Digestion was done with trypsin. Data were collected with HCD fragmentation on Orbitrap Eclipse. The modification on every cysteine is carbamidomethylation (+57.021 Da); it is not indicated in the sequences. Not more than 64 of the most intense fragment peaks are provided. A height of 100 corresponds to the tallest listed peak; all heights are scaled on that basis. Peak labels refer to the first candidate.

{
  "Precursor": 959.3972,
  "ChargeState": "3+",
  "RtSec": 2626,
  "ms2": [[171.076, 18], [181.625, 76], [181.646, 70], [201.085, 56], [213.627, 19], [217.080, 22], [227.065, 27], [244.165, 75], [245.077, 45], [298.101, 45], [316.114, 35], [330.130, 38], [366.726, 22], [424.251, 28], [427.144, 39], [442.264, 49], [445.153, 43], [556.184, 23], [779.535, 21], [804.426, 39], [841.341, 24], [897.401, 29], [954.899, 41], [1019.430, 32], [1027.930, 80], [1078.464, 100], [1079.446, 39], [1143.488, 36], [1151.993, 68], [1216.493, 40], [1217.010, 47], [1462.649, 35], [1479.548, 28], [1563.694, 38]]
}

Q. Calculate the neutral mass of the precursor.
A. The neutral mass is 2875.170 Da, from (m/z − 1.00728) × 3.

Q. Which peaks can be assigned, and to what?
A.
201.085 internal AE
217.080 a2
227.065 b2-18
244.165 y2
245.077 b2
298.101 b3-18
316.114 b3
330.130 internal AEE
424.251 y4-18
427.144 b4-18
442.264 y4
445.153 b4
556.184 b5-18
804.426 y7
897.401 y15^2
1019.430 y17-17^2
1027.930 y17^2
1078.464 y18^2
1143.488 y19-17^2
1151.993 y19^2
1462.649 y12
1563.694 y13

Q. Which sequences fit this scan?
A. EDAEEFTFNDDTEYDNHSFQPTPK (0.99)

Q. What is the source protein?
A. Phospholipid-transporting ATPase DNF1 (DNF1, P32660), residues 64 to 87.

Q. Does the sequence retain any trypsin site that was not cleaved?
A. No missed cleavages.